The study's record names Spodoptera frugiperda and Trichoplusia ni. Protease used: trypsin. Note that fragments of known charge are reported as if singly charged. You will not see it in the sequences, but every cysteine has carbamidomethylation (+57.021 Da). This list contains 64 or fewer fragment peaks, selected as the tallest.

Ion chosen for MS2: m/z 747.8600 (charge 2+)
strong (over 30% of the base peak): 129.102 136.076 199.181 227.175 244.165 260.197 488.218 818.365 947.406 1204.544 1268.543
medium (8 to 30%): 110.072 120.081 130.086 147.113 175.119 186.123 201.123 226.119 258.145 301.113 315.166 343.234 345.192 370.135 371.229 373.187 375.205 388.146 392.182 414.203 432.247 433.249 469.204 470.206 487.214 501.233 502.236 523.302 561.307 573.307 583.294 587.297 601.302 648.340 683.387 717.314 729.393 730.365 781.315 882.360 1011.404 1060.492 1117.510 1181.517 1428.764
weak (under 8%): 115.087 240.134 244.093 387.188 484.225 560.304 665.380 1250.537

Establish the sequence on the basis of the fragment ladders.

For precursor m/z 747.8600 and charge 2+: neutral mass 1493.705 Da.

The y ladder begins at 19.018 (water plus a proton) and is read from the C-terminus:
y1 175.119: +156.101 = R
y? 781.315: +606.196 = a gap that this step does not resolve
y? 882.360: +101.045 = T
y? 1011.404: +129.044 = E
y? 1181.517: +170.113 = possibly A + V, or G + L/I
y? 1268.543: +87.026 = S
Subtract the last y ion from the whole peptide (MH+): 226.17 = a mass that would fit L/I + L/I

b fragments, read from the N-terminus, starting with one proton (1.007):
b2 227.175: +226.168 = a mass that would fit L/I + L/I
b4 371.229: +144.054 = possibly G + S

Given the precursor mass, the b ion at 371.229 and the y ion at 1181.517 break bonds that are 57.03 apart: G
Given the precursor mass, the b ion at 371.229 and the y ion at 1011.404 break bonds that are 113.09 apart: L/I

From these steps alone: <226.168>SGLET<606.196>R. Any L could be I.

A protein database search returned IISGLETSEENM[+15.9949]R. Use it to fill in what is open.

The gap of 226.168 is II, calculated 226.168.
The gap of 606.196 is SEENM[+15.9949], calculated 606.196.
Total: 1493.703 Da calculated, 1493.705 Da from the precursor.

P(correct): 0.99
Matched peaks:
- y1, 175.12
- a2, 199.18
- b2, 227.18
- ISG-H2O internal, 240.13
- ISG internal, 258.15
- a4, 343.23
- b4, 371.23
- SGLE internal, 387.19
- y6-CH4SO, 717.31
- y6, 781.32
- y7-CH4SO, 818.37
- y7, 882.36
- y8-CH4SO, 947.41
- y8, 1011.40
- y9-CH4SO, 1060.49
- y10-CH4SO, 1117.51
- y10, 1181.52
- y11-CH4SO, 1204.54
- y11-H2O, 1250.54
- y11, 1268.54